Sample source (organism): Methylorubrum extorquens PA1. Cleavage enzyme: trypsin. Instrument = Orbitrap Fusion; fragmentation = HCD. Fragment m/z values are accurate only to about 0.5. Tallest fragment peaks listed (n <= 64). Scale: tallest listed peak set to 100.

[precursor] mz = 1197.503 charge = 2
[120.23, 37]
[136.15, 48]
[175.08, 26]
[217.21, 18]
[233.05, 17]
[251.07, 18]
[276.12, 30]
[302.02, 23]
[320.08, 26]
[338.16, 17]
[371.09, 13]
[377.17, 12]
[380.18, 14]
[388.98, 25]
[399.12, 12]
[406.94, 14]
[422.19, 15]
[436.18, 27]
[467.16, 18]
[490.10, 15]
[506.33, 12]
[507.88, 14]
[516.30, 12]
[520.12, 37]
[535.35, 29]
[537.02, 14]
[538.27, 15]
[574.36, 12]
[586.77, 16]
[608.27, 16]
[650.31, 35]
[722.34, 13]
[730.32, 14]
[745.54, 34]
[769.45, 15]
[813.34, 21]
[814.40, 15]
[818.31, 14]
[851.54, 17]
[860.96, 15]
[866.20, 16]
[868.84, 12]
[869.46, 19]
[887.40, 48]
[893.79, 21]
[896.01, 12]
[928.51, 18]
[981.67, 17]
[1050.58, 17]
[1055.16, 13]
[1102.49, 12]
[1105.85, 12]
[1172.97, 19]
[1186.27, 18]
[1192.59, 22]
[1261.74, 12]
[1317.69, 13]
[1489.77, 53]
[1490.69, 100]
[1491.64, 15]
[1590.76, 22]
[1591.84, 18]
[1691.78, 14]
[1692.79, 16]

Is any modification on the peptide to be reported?
Yes. What should be reported: carbamidomethylation on C17.

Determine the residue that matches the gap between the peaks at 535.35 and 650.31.
For a gap of 114.96, the match is aspartate (D), with residue mass 115.03.

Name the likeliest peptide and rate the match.
FSYSSMTTPAETYDYDC(+57.02)VTR
Assignment confidence: secure

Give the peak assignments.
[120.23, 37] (?)
[136.15, 48] (Imm-Y)
[175.08, 26] (y1)
[217.21, 18] (b2-H2O)
[233.05, 17] (?)
[251.07, 18] (?)
[276.12, 30] (y2)
[302.02, 23] (?)
[320.08, 26] (?)
[338.16, 17] (?)
[371.09, 13] (?)
[377.17, 12] (?)
[380.18, 14] (b3-H2O)
[388.98, 25] (?)
[399.12, 12] (?)
[406.94, 14] (?)
[422.19, 15] (?)
[436.18, 27] (?)
[467.16, 18] (b4-H2O)
[490.10, 15] (?)
[506.33, 12] (?)
[507.88, 14] (?)
[516.30, 12] (?)
[520.12, 37] (?)
[535.35, 29] (y4)
[537.02, 14] (?)
[538.27, 15] (?)
[574.36, 12] (?)
[586.77, 16] (?)
[608.27, 16] (?)
[650.31, 35] (y5)
[722.34, 13] (?)
[730.32, 14] (?)
[745.54, 34] (y12^2)
[769.45, 15] (?)
[813.34, 21] (y6)
[814.40, 15] (?)
[818.31, 14] (?)
[851.54, 17] (?)
[860.96, 15] (?)
[866.20, 16] (?)
[868.84, 12] (?)
[869.46, 19] (?)
[887.40, 48] (b8-H2O)
[893.79, 21] (?)
[896.01, 12] (?)
[928.51, 18] (y7)
[981.67, 17] (?)
[1050.58, 17] (?)
[1055.16, 13] (?)
[1102.49, 12] (?)
[1105.85, 12] (?)
[1172.97, 19] (?)
[1186.27, 18] (?)
[1192.59, 22] (y9)
[1261.74, 12] (?)
[1317.69, 13] (?)
[1489.77, 53] (y12)
[1490.69, 100] (?)
[1491.64, 15] (?)
[1590.76, 22] (y13)
[1591.84, 18] (y13 13C)
[1691.78, 14] (y14)
[1692.79, 16] (y14 13C)